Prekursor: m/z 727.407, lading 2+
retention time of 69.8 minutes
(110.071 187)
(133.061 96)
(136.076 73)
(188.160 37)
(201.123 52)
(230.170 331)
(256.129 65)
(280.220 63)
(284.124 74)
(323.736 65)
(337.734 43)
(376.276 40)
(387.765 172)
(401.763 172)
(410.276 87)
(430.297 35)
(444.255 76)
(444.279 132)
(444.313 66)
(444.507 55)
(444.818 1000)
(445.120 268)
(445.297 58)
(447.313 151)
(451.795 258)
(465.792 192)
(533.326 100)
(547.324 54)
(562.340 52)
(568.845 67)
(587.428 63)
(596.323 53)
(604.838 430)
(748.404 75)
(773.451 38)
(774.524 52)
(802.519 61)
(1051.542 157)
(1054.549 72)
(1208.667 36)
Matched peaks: 133.061 (y1 +N), 587.428 (b1 +(+229.16)-K(+229.16)), 802.519 (b3 +SQ), 465.792 (b4^2 +Q), 547.324 (b5^2 +Y), 1208.667 (b6 +D), 604.838 (b6^2), 596.323 (b6-17^2), 774.524 (a3), 136.076 (imm(Y)), 230.170 (cleaved tag)
Ranked matches:
- (+229.16)-K(+229.16)SQQYDLN: 99%
Mods: a TMT 6/10/11-plex tag on the N-terminus and a TMT 6/10/11-plex tag on K1; Molecular formula: C58[13C]8H106N14[15N]2O20; Cleavages seen: 6 of 7; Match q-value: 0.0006; Stretches of unproven order: S2-Q3

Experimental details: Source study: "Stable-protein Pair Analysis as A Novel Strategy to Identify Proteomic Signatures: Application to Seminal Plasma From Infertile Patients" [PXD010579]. The specimen is from Homo sapiens. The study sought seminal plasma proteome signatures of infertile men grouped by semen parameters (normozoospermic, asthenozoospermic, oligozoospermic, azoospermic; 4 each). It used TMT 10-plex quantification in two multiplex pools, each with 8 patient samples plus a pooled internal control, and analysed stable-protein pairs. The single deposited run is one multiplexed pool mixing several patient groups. Conditions of this sample: material: seminal plasma. Digestion enzyme: trypsin. Acquisition: HCD on LTQ Orbitrap Velos.